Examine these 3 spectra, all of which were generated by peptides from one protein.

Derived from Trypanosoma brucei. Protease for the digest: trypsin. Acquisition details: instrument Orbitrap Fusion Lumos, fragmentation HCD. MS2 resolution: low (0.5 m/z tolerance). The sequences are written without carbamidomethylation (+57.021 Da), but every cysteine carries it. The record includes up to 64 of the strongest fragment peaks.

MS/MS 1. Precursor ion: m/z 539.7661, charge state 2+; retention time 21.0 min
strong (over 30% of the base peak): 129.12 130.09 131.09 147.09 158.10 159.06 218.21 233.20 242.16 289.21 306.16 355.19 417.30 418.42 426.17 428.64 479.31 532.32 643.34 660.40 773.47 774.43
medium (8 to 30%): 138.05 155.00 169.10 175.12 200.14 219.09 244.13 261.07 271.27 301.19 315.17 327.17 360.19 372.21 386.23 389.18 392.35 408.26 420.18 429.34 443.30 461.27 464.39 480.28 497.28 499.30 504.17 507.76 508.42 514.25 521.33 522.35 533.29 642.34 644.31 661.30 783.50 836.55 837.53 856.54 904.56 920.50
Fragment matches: 129.12 (y1-H2O); 131.09 (a2); 147.09 (y1); 159.06 (b2); 200.14 (y2-H2O); 218.21 (y2); 271.27 (y3-H2O); 289.21 (y3); 306.16 (b3); 360.19 (y4); 417.30 (y5); 532.32 (y6); 533.29 (y6 13C); 642.34 (y7-H2O); 660.40 (y7); 661.30 (y7 13C); 773.47 (y8); 774.43 (y8 13C); 920.50 (y9)
Assignment: SAM(ox)LQDGAAAK [99%]

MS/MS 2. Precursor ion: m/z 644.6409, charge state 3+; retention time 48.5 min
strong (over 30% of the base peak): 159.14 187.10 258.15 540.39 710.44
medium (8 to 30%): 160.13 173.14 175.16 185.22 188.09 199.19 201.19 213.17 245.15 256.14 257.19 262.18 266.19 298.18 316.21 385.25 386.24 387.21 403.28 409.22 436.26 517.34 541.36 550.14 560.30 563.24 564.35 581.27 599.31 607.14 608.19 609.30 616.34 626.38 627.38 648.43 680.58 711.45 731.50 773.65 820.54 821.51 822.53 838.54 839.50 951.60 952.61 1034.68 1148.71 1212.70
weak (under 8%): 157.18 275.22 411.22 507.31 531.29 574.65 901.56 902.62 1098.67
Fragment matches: 159.14 (a2); 187.10 (b2); 257.19 (y2-H2O); 258.15 (b3); 275.22 (y2); 385.25 (y3-H2O); 386.24 (y3-NH3); 403.28 (y3); 540.39 (y4); 541.36 (y4 13C); 550.14 (y9²⁺); 607.14 (y10²⁺); 680.58 (y11²⁺); 710.44 (y6); 711.45 (y6 13C); 773.65 (y13²⁺); 820.54 (y7-H2O or b15-H2O²⁺); 821.51 (y7-NH3); 822.53 (y7-NH3 13C); 838.54 (y7); 839.50 (y7 13C); 951.60 (y8); 952.61 (y8 13C); 1098.67 (y9); 1212.70 (y10)
Assignment: DAAEDAFNM(ox)LQGIHQQK [99%]

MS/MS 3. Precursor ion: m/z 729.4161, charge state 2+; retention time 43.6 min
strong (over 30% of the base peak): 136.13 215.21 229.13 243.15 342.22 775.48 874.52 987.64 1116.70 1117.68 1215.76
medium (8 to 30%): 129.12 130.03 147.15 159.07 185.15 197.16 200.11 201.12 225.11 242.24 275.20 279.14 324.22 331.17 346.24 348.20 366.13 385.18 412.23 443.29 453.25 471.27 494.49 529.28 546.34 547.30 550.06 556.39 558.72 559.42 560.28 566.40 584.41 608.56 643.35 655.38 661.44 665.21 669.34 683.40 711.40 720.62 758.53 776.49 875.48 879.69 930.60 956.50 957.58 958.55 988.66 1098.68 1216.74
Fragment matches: 129.12 (y1-H2O); 147.15 (y1); 215.21 (a2); 225.11 (b2-H2O); 243.15 (b2); 275.20 (y2); 324.22 (b3-H2O); 331.17 (y6²⁺); 342.22 (b3); 346.24 (y3); 443.29 (a4); 453.25 (b4-H2O); 471.27 (b4); 494.49 (y9²⁺); 546.34 (y5); 547.30 (y5 13C); 556.39 (a5); 566.40 (b5-H2O); 584.41 (b5); 608.56 (y11²⁺); 643.35 (y6-H2O); 655.38 (a6); 661.44 (y6); 683.40 (b6); 720.62 (prec-H2O²⁺); 775.48 (y7); 776.49 (y7 13C); 874.52 (y8); 875.48 (y8 13C); 987.64 (y9); 988.66 (y9 13C); 1098.68 (y10-H2O); 1116.70 (y10); 1117.68 (y10 13C); 1215.76 (y11); 1216.74 (y11 13C)
Assignment: EIVELVNDTVAKK [99%]

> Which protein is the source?
Prokaryotic-type class I peptide chain release factors domain-containing protein (Tb10.70.7440, Q38CG3).

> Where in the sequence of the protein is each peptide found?
DAAEDAFNMLQGIHQQK (345-361), SAMLQDGAAAK (368-378), EIVELVNDTVAKK (594-606).

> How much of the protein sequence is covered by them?
41 of 632 residues covered (6%).